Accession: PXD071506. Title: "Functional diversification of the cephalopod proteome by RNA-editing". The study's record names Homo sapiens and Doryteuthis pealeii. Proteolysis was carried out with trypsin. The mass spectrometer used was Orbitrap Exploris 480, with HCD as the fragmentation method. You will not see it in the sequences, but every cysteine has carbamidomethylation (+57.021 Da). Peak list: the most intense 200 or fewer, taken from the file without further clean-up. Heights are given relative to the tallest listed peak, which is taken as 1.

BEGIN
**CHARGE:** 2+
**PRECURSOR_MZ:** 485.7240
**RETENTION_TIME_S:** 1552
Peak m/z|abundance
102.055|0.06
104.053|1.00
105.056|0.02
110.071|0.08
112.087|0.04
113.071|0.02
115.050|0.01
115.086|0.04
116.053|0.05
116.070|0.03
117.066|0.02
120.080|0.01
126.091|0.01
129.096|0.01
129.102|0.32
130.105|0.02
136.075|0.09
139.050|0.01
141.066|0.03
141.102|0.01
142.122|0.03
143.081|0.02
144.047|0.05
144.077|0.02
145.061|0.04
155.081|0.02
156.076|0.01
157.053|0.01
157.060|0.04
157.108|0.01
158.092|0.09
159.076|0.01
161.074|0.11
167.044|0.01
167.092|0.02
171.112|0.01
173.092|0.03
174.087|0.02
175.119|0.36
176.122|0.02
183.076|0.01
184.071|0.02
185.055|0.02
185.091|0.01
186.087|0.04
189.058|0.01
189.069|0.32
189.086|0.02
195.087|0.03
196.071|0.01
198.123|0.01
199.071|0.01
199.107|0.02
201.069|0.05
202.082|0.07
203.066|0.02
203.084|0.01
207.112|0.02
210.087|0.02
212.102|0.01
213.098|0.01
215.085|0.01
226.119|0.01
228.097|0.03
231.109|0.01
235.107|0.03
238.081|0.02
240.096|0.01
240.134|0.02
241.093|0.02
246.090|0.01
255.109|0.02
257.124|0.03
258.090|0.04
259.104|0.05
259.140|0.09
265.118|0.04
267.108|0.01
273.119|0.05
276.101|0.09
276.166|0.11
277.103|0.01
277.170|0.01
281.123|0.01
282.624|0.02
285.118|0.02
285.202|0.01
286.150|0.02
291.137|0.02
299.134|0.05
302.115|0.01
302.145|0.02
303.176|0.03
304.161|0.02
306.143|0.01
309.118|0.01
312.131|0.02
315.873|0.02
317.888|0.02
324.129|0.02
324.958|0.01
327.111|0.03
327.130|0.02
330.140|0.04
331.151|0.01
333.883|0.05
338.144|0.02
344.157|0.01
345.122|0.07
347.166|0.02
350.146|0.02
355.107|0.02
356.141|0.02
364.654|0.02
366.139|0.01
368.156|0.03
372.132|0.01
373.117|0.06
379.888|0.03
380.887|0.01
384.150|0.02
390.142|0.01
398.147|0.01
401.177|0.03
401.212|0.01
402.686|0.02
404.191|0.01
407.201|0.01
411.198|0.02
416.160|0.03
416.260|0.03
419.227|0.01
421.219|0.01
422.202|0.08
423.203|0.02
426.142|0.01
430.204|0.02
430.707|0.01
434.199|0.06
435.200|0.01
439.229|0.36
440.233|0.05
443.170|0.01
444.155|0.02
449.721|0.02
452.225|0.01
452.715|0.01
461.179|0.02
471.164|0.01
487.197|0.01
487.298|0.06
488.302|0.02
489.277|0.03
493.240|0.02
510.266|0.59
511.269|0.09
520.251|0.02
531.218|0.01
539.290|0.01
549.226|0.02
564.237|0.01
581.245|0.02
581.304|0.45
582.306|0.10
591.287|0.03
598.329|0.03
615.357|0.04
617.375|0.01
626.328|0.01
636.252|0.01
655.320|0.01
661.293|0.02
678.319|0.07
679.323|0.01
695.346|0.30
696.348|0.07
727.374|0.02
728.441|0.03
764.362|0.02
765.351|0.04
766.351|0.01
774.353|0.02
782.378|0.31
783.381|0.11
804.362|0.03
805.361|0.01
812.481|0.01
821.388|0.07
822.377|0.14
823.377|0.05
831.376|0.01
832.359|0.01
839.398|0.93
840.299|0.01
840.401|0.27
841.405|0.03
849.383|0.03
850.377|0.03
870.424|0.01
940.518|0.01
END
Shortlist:
- MGSNAAYTR	secure
Modified residues: none
Monoisotopic mass: 969.4338 Da
Share of listed intensity explained: 71%
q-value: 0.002
Cleavage: one end was not made by the enzyme
Annotated peaks:
104.053 imm. M
105.056 imm. M isotope
112.087 imm. R-NH3
115.086 internal-AA-CO
117.066 internal-GS-CO
136.075 imm. Y
143.081 internal-AA
145.061 internal-GS
157.108 y1-H2O
158.092 y1-NH3
161.074 a2
174.087 internal-SN-CO
175.119 y1
176.122 y1 isotope
184.071 internal-SN-H2O
186.087 internal-NA
189.069 b2
202.082 internal-SN
203.084 internal-SN isotope
207.112 internal-AY-CO
235.107 internal-AY
241.093 internal-GSN-H2O
255.109 internal-SNA-H2O
257.124 internal-NAA
258.090 b3-H2O
259.104 internal-GSN
259.140 y2-NH3
265.118 internal-YT
273.119 internal-SNA
276.101 b3
276.166 y2
277.103 b3 isotope
277.170 y2 isotope
306.143 internal-AAY
330.140 internal-GSNA
344.157 internal-SNAA
372.132 b4-H2O
373.117 b4-NH3
390.142 b4
411.198 y8-H2O(2+)
421.219 y3-H2O
422.202 y3-NH3
423.203 y3-NH3 isotope
439.229 y3
440.233 y3 isotope
443.170 b5-H2O
444.155 b5-NH3
461.179 b5
493.240 y4-NH3
510.266 y4
511.269 y4 isotope
581.304 y5
582.306 y5 isotope
678.319 y6-NH3
679.323 y6-NH3 isotope
695.346 y6
696.348 y6 isotope
764.362 y7-H2O
765.351 y7-NH3
766.351 y7-NH3 isotope
782.378 y7
783.381 y7 isotope
821.388 y8-H2O
822.377 y8-NH3
823.377 y8-NH3 isotope
839.398 y8
840.401 y8 isotope
841.405 y8 2nd isotope